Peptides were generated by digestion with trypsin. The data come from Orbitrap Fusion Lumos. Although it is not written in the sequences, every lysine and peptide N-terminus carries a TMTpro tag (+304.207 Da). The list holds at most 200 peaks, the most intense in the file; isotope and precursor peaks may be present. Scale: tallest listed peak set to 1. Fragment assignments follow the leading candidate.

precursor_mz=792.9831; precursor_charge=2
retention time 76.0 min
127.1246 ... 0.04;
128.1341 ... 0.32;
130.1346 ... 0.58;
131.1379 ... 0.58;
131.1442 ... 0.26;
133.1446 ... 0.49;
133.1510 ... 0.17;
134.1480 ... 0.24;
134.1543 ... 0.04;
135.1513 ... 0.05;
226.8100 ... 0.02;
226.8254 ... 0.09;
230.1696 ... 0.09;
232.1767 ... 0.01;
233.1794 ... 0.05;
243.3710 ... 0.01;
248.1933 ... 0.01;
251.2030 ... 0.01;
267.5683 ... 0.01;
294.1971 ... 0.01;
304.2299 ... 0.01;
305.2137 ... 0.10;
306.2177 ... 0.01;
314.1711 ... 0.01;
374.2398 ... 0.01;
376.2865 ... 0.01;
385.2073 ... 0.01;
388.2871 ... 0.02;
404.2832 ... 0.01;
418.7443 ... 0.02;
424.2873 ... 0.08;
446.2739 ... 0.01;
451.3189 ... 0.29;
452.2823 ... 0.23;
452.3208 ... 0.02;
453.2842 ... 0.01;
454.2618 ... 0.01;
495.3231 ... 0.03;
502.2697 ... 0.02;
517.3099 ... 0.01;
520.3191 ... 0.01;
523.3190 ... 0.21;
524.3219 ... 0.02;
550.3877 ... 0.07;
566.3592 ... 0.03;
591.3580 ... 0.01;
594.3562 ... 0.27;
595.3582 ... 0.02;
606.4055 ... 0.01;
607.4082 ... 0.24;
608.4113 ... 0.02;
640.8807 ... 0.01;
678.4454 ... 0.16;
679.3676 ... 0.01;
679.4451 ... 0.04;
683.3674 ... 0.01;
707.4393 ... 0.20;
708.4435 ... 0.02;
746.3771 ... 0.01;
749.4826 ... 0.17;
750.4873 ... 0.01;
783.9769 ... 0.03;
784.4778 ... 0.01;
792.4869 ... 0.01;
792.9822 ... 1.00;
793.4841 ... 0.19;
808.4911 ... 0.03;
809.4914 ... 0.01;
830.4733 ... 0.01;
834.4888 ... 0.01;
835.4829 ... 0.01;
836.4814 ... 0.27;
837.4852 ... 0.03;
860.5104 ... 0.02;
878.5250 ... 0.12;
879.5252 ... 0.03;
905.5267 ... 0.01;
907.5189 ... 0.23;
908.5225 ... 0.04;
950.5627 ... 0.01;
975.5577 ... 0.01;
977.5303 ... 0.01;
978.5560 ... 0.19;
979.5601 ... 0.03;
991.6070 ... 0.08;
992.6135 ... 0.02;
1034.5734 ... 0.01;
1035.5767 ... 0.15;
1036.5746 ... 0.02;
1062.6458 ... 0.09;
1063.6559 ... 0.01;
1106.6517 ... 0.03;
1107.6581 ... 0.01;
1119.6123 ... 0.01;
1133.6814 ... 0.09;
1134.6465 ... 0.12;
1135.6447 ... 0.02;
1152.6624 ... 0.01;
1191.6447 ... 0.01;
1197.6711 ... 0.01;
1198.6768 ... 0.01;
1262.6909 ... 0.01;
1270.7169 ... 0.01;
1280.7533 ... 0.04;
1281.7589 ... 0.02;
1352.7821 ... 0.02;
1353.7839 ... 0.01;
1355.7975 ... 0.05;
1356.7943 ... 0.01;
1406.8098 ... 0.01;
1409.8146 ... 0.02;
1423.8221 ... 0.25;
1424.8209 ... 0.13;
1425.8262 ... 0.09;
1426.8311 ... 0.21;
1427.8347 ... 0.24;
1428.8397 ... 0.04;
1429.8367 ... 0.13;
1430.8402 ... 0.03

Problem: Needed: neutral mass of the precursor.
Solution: 1583.952 Da [(m/z − 1.00728) × 2].

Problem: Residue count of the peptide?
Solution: A total of 10 residues.

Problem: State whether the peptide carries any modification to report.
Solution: None to report.

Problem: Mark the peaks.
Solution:
- y1, 451.3189
- y2, 550.3877
- y3, 607.4082
- y4, 678.4454
- y5, 749.4826
- y6, 878.5250
- y7, 991.6070
- y8, 1062.6458
- y9, 1133.6814
- b1, 452.2823
- b2, 523.3190
- b3, 594.3562
- b4, 707.4393
- b5, 836.4814
- b6, 907.5189
- b7, 978.5560
- b8, 1035.5767
- b9, 1134.6465
- y6-18, 860.5104
- a1, 424.2873
- a2, 495.3231
- a3, 566.3592
- a4, 679.4451
- a5, 808.4911
- a6, 879.5252
- a7, 950.5627
- a9, 1106.6517
- p-18^2, 783.9769
- p^2, 792.9822
- int ALE, 314.1711
- int AALE, 385.2073
- tag ion, 305.2137
- tag reporter, 127.1246
- tag reporter, 128.1341
- tag reporter, 130.1346
- tag reporter, 131.1379
- tag reporter, 131.1442
- tag reporter, 133.1446
- tag reporter, 133.1510
- tag reporter, 134.1480
- tag reporter, 134.1543
- tag reporter, 135.1513
- tag ion isotope, 306.2177
- y1 isotope, 452.3208
- b1 isotope, 453.2842
- b2 isotope, 524.3219
- b3 isotope, 595.3582
- y3 isotope, 608.4113
- b4 isotope, 708.4435
- y5 isotope, 750.4873
- p-18^2 isotope, 784.4778
- p^2 isotope, 793.4841
- a5 isotope, 809.4914
- b5 isotope, 837.4852
- b6 isotope, 908.5225
- b7 isotope, 979.5601
- y7 isotope, 992.6135
- b8 isotope, 1036.5746
- y8 isotope, 1063.6559
- a9 isotope, 1107.6581
- b9 isotope, 1135.6447

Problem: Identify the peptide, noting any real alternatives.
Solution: FAALEAAGVK
Assignment confidence: very high, 99%
Alternative assignments: nothing close

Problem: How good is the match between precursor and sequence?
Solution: -1.0 ppm, based on a calculated m/z of 792.9839.

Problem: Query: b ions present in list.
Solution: b1, b2, b3, b4, b5, b6, b7, b8 and b9.

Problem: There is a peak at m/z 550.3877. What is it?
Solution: m/z: 550.3877 | Ion: y2 | Description: the last 2 residues (VK), charge 1+

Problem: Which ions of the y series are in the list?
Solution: y1, y2, y3, y4, y5, y6, y7, y8 and y9.